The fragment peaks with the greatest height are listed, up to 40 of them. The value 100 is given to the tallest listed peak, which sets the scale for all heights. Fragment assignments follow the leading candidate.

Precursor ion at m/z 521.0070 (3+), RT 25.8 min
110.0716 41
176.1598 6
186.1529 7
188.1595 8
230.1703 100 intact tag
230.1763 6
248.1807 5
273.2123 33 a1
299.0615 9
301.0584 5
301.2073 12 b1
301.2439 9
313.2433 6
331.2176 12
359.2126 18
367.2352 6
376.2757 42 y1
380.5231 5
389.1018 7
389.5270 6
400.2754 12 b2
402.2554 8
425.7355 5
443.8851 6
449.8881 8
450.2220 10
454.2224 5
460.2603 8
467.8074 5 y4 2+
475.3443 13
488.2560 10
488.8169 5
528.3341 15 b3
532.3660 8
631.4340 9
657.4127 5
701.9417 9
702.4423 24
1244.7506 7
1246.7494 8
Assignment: [+229.1629]-AVQVSNK[+229.1629]K[+229.1629]
Match probability: 99%
Runners-up: none in contention
PTMs: a TMT 6/10/11-plex tag on the N-terminus, a TMT 6/10/11-plex tag on K7 and a TMT 6/10/11-plex tag on K8; Mass error: +1.5 ppm; Share of listed intensity explained: 42%; Bonds covered: 5 of 7; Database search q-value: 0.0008; Measured neutral mass: 1559.999 Da

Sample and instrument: The sample under study is from Homo sapiens. The sample: run type: fraction series; material: cells; fraction: 7. For digestion, trypsin was used. Instrument: Q Exactive HF, HCD.